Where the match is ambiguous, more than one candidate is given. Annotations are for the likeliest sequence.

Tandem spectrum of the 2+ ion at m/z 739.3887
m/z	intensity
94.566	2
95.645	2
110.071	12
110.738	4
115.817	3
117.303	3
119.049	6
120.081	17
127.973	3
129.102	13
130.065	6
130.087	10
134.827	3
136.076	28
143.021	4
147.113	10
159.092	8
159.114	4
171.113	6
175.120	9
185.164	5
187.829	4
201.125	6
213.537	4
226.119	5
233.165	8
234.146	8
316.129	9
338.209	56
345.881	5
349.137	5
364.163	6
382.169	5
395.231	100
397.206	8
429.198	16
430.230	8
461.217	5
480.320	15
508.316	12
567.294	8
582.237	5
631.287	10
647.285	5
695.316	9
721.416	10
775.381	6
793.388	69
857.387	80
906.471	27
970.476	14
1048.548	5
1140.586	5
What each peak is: H immonium 110.071, y1-H2O 129.102, y1-NH3 130.087, y1 147.113, internal-LG 171.113, b3 338.209, internal-PEH 364.163, b4 395.231, y7^2 429.198, y4-CH4SO 430.230, a5 480.320, b5 508.316, y5-CH4SO 567.294, internal-PEHM[Oxidation]A 582.237, y5 631.287, y7-CH4SO 793.388, y7 857.387, y8-CH4SO 906.471, y8 970.476, y10 1140.586
Possible identities:
- [Gln->pyro-Glu]-QLLGLLPEHM[Oxidation]AEK (0.99)
Molecular formula: C66H108N16O20S | Precursor mass error: -1.2 ppm | Share of listed intensity explained: 69% | Bond coverage: 6 of 12 | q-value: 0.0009 | Organism: Homo sapiens | Measured neutral mass: 1476.763 Da | Order not fixed by the main ion series: Q1-L3, P7-E8, H9-E12

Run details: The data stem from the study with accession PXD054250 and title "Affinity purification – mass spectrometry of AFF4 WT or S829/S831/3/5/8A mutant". Sample organism: Homo sapiens. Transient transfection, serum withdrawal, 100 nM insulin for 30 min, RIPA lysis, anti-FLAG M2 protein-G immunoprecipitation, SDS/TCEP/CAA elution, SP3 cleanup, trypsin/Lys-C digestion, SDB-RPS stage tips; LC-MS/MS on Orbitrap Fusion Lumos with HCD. The sample: strain: HEK293T; material: cells; treatment: insulin; dose: 100 nM; time: 30 min; extract: anti-FLAG immunoprecipitation. Enzyme: trypsin. Data acquired on Orbitrap Fusion Lumos. Fragment m/z values are singly charged equivalents where a charge could be assigned, and as recorded otherwise.